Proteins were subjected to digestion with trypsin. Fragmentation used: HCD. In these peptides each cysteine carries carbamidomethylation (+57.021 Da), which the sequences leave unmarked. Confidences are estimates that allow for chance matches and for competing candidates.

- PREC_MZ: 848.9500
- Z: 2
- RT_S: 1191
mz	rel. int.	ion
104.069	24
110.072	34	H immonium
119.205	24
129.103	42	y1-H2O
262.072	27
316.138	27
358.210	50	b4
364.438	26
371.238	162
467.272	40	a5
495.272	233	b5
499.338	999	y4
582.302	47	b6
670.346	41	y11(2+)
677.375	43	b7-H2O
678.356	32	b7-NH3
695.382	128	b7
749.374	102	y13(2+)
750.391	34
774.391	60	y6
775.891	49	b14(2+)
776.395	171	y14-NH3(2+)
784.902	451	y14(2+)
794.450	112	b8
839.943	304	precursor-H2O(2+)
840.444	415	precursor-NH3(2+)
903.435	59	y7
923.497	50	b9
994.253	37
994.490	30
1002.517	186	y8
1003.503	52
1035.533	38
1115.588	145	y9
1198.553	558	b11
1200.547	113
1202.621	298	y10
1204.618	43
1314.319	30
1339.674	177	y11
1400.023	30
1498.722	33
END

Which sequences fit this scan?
{"KASAHSIVECDPVRK": "99%"}

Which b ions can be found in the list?
b4, b5, b6, b7, b8, b9, b11 and b14.